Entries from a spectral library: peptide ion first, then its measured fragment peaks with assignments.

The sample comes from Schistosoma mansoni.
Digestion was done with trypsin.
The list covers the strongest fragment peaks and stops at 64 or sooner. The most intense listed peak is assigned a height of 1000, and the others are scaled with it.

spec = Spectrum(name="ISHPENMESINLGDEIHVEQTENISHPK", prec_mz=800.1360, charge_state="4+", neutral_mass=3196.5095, peaks=[(225.098, 45, "SH internal"), (226.155, 41, "y2-H2O"), (227.103, 26, "PE internal"), (228.135, 143, "IN internal"), (235.119, 71, "HP internal"), (237.135, 31, "HV internal"), (238.284, 26), (244.166, 431, "y2"), (302.097, 31, "GDE internal"), (303.527, 30), (315.167, 52, "SIN internal"), (320.173, 109, "b3-H2O"), (338.182, 158, "b3"), (339.204, 26), (341.146, 72, "PEN internal"), (381.224, 43, "y3"), (393.856, 128), (434.169, 26), (468.258, 136, "y4"), (525.250, 25), (529.229, 38), (552.242, 122), (632.352, 26), (651.311, 139), (670.249, 35), (673.299, 25), (678.318, 223, "b6"), (695.384, 104, "y6"), (709.857, 34, "y12++"), (762.345, 36), (779.367, 42), (780.357, 62), (809.364, 278, "b7"), (824.429, 69, "y7"), (825.322, 28), (878.440, 42), (908.415, 39), (917.444, 43), (925.379, 29), (925.473, 163, "y8"), (938.403, 366, "b8"), (942.949, 26), (995.424, 31), (1007.424, 1000, "b9-H2O"), (1025.436, 637, "b9"), (1036.504, 28, "y9-NH3"), (1038.485, 61), (1053.535, 74, "y9"), (1081.730, 29), (1120.510, 135, "b10-H2O"), (1138.520, 153, "b10"), (1157.530, 49), (1164.559, 54, "y10-H2O"), (1182.573, 710, "y10"), (1207.574, 42), (1252.560, 272, "b11"), (1281.638, 417, "y11"), (1365.633, 52, "b12"), (1418.705, 393, "y12"), (1532.780, 42), (1575.412, 379), (1820.344, 43), (2123.073, 44), (2267.271, 61)])
ID confidence: near certain, 99%

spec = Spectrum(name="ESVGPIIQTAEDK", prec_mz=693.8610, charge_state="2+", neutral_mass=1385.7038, peaks=[(101.071, 194, "imm(Q)"), (102.055, 218, "a1"), (110.071, 406), (115.087, 105), (120.081, 161), (126.055, 128), (127.087, 180, "GP-CO internal"), (129.102, 363, "y1-H2O"), (130.086, 138, "y1-NH3"), (131.118, 170), (136.076, 974), (147.112, 188, "y1"), (155.081, 373, "GP internal"), (159.112, 90), (171.076, 224), (175.119, 471), (181.061, 216), (183.149, 583, "PI-CO internal"), (189.087, 190, "a2"), (198.087, 193), (199.071, 512, "b2-H2O"), (201.123, 118), (211.144, 289, "PI internal"), (212.103, 89), (217.081, 281, "b2"), (225.097, 97), (225.123, 100), (240.170, 204), (242.149, 280, "IQ internal"), (252.133, 122), (262.139, 280, "y2"), (268.164, 264, "GPI internal"), (270.144, 126), (280.128, 118), (298.139, 261, "b3-H2O"), (315.176, 89), (353.255, 91), (355.161, 167, "b4-H2O"), (373.170, 184, "b4"), (375.198, 185), (391.183, 132, "y3"), (451.228, 201), (457.226, 93), (462.218, 231, "y4"), (485.209, 91), (488.282, 221), (563.265, 531, "y5"), (617.325, 141), (673.313, 144, "y6-H2O"), (674.301, 415, "y6-NH3"), (691.324, 429, "y6"), (728.354, 117), (745.382, 165), (804.412, 1000, "y7"), (828.420, 204), (852.422, 198), (871.432, 377), (892.442, 115), (917.496, 238, "y8"), (943.448, 141), (1014.545, 456, "y9"), (1015.515, 178), (1071.567, 465, "y10"), (1144.525, 182)])
ID confidence: near certain, 99%

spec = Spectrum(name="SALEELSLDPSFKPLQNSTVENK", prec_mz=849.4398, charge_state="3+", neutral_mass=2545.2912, peaks=[(185.092, 38, "PS internal"), (185.129, 28, "AL internal"), (197.129, 39), (198.577, 28), (201.123, 60, "LS internal"), (213.087, 28, "DP internal"), (215.139, 87, "LE-CO internal"), (227.139, 84), (241.082, 42, "EE-H2O internal"), (243.134, 201, "LE internal"), (254.151, 48, "b3-H2O"), (259.093, 102, "EE internal"), (261.156, 155, "y2"), (272.160, 133, "b3"), (276.170, 73, "FK internal"), (282.109, 24, "DPS-H2O internal"), (300.119, 35, "DPS internal"), (312.156, 44), (314.151, 78, "PSF-H2O internal"), (316.151, 74, "SLD internal"), (332.160, 59, "PSF internal"), (339.203, 41, "PLQ internal"), (354.166, 32, "LEE-H2O internal"), (372.176, 164, "LEE internal"), (383.192, 57, "b4-H2O"), (390.199, 82, "y3"), (399.271, 29), (401.203, 62, "b4"), (416.214, 31), (423.190, 35), (429.177, 30), (441.200, 41), (451.229, 49), (460.255, 172, "PSFK internal"), (489.267, 34, "y4"), (512.237, 46, "b5-H2O"), (530.246, 80, "b5"), (583.232, 44), (625.319, 23, "b6-H2O"), (629.294, 25), (670.394, 34, "PSFKPL internal"), (677.346, 64, "y6"), (791.389, 85, "y7"), (919.443, 24, "y8"), (1032.541, 30, "y9"), (1051.438, 21), (1101.558, 31), (1111.577, 33, "y10-H2O"), (1112.562, 132, "y10-NH3"), (1129.584, 1000, "y10"), (1194.433, 25), (1199.629, 55), (1257.679, 102, "y11"), (1293.638, 61), (1328.677, 80), (1404.744, 32, "y12"), (1443.709, 23), (1571.800, 66, "y14-NH3"), (1588.834, 377, "y14"), (1590.822, 38), (1595.241, 40), (1595.493, 49), (1703.857, 34, "y15"), (1903.968, 41, "y17")])
ID confidence: near certain, 98%

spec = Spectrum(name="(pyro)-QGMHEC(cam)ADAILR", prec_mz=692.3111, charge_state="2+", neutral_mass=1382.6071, peaks=[(99.775, 11), (101.071, 12, "imm(Q)"), (104.053, 28, "imm(M)"), (110.071, 608, "imm(H)"), (112.087, 13, "imm(R-NH3)"), (116.071, 13), (129.102, 60), (136.076, 83), (146.742, 11), (148.076, 17), (156.113, 21), (158.092, 33, "y1-NH3"), (173.128, 33), (175.119, 310, "y1"), (193.097, 62), (201.124, 21), (215.139, 30), (239.114, 31, "HE-CO internal"), (241.112, 33, "MH-CO internal"), (249.098, 18, "HE-H2O internal"), (267.109, 44, "HE internal"), (269.107, 22, "MH internal"), (271.177, 82, "y2-NH3"), (288.203, 111, "y2"), (401.288, 23, "y3"), (402.150, 12), (409.165, 545, "a4"), (418.138, 12, "C(cam)ADA internal"), (437.160, 479, "b4"), (468.873, 10), (472.324, 485, "y4"), (538.208, 147, "a5"), (542.764, 37, "y9++"), (566.203, 299, "b5"), (570.322, 13, "y5-NH3"), (587.353, 166, "y5"), (602.540, 11), (613.205, 18), (633.312, 12), (635.223, 25), (658.390, 223, "y6"), (698.237, 50, "a6"), (706.262, 20), (726.230, 112, "b6"), (727.408, 12), (748.327, 13), (797.269, 59, "b7"), (801.386, 22, "y7-NH3"), (818.419, 906, "y7"), (827.508, 14), (837.291, 35), (865.145, 15), (871.314, 14), (894.287, 24, "b8-H2O"), (912.298, 279, "b8"), (921.299, 14), (929.455, 127, "y8-H2O"), (947.461, 1000, "y8"), (983.332, 257, "b9"), (992.883, 15), (1084.508, 29), (1096.422, 98, "b10"), (1209.506, 22, "b11"), (1383.606, 300, "prec")])
ID confidence: near certain, 99%

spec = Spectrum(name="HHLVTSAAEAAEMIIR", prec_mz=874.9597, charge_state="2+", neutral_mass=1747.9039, peaks=[(129.102, 154), (136.076, 293), (147.113, 66), (155.082, 60), (171.076, 51), (173.129, 59), (175.119, 350, "y1"), (183.149, 50), (201.123, 125), (202.082, 57), (202.109, 42), (223.155, 76), (226.118, 46), (229.117, 54), (233.128, 42), (244.129, 50), (247.128, 55, "a2"), (251.149, 117), (258.098, 184), (275.125, 386, "b2"), (288.203, 44, "y2"), (315.171, 61), (332.206, 47), (339.203, 43), (361.183, 83), (370.200, 263, "b3-H2O"), (388.209, 61, "b3"), (516.276, 80), (520.284, 41), (531.289, 142), (532.320, 63, "y4"), (603.313, 91), (611.318, 62), (628.341, 1000), (662.335, 42), (680.335, 61), (721.353, 64), (766.374, 53), (770.370, 47), (791.404, 406), (803.445, 54, "y7"), (804.387, 88), (805.380, 48), (822.398, 167), (921.470, 125), (922.450, 309), (980.495, 54), (998.496, 85), (1003.531, 43, "y9"), (1004.512, 48), (1023.487, 88), (1024.503, 46), (1034.558, 61), (1035.548, 43), (1074.545, 86), (1161.586, 139, "y11"), (1206.601, 75), (1224.564, 88), (1262.637, 168, "y12"), (1311.612, 74), (1312.592, 49), (1361.706, 426, "y13"), (1474.792, 494, "y14"), (1476.783, 115)])
ID confidence: near certain, 99%